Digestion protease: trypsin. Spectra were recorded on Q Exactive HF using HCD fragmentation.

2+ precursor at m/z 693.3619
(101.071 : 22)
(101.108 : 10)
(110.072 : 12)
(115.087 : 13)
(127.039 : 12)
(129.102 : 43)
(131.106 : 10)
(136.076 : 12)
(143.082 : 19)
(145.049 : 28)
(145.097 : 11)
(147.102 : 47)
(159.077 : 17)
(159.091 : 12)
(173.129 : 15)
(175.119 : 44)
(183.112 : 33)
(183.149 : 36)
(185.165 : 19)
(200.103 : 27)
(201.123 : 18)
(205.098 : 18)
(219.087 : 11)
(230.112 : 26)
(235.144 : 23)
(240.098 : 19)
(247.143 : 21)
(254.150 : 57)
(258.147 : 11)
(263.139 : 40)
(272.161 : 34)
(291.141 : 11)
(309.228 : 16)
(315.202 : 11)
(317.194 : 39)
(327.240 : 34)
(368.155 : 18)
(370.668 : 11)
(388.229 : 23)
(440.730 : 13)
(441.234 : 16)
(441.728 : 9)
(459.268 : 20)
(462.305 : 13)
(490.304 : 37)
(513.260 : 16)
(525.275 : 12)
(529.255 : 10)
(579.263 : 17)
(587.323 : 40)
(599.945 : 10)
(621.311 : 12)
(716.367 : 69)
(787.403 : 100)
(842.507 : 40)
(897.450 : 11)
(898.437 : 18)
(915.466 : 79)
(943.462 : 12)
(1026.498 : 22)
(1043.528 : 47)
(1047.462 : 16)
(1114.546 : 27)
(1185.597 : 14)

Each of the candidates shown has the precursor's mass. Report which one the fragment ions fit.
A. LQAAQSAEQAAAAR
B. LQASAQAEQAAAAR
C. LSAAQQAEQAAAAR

Final answer: C, LSAAQQAEQAAAAR. The number of matched b and y ions is 7 for A, 8 for B and 13 for C.

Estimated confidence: very strong
Peaks accounted for: 787.403 -> y8 | 915.466 -> y9 | 716.367 -> y7 | 254.150 -> b3-H2O | 1043.528 -> y10 | 175.119 -> y1 | 587.323 -> y6 | 317.194 -> y3 | 272.161 -> b3 | 183.112 -> b2-H2O | 200.103 -> internal-AQ | 1114.546 -> y11 | 230.112 -> internal-SAA | 388.229 -> y4 | 1026.498 -> y10-NH3 | 101.071 -> immonium Q | 459.268 -> y5 | 143.082 -> internal-AA | 201.123 -> b2 | 898.437 -> y9-NH3 | 159.077 -> internal-SA | 513.260 -> y10-H2O++ | 173.129 -> a2 | 1185.597 -> y12 | 115.087 -> internal-AA-CO | 897.450 -> y9-H2O